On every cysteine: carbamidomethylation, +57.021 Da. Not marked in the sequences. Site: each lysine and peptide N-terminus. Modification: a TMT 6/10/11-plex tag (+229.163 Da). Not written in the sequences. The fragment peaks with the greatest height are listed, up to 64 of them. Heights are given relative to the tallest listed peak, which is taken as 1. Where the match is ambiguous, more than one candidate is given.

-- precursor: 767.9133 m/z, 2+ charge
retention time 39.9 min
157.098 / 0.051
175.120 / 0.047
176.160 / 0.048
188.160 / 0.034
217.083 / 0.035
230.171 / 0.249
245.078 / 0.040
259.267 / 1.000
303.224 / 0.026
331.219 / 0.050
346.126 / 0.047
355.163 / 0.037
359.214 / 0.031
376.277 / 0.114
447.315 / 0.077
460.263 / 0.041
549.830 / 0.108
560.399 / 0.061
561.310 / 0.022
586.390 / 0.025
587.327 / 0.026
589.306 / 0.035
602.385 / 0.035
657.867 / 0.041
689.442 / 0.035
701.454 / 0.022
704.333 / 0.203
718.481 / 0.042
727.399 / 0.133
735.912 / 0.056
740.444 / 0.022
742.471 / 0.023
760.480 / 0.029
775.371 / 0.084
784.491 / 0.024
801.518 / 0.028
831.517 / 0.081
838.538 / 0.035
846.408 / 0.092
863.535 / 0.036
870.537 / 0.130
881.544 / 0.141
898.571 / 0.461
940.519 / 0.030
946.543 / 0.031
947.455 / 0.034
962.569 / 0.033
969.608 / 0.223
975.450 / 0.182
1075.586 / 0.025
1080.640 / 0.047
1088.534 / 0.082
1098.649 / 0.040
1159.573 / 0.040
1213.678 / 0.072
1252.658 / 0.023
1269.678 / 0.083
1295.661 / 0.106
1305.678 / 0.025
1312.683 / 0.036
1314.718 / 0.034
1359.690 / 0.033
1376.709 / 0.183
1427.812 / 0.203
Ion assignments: 376.277 (y1); 447.315 (y2); 560.399 (y3); 689.442 (y4); 760.480 (y5); 831.517 (y6); 946.543 (y7); 1075.586 (y8); 331.219 (b1); 460.263 (b2); 589.306 (b3); 704.333 (b4); 775.371 (b5); 846.408 (b6); 975.450 (b7); 1088.534 (b8); 1159.573 (b9); 742.471 (y5-18); 303.224 (a1); 561.310 (a3); 947.455 (a7); 230.171 (intact tag)
Plausible peptides: {"TEEDAAELAK": 0.90}
Modifications: only the fixed ones; Chemical formula: C60[13C]8H113N13[15N]2O24; Mass error: -11.2 ppm; Intensity explained: 29%; Bonds covered: 9 of 9; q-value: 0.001; Protein match: Pyrimidine-nucleoside phosphorylase (pdp, P39142); Location: 210-219; Order not fixed by the main ion series: none

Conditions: The sample material stems from Bacillus subtilis PY79. Proteins were proteolysed with trypsin. Instrument: Orbitrap Fusion.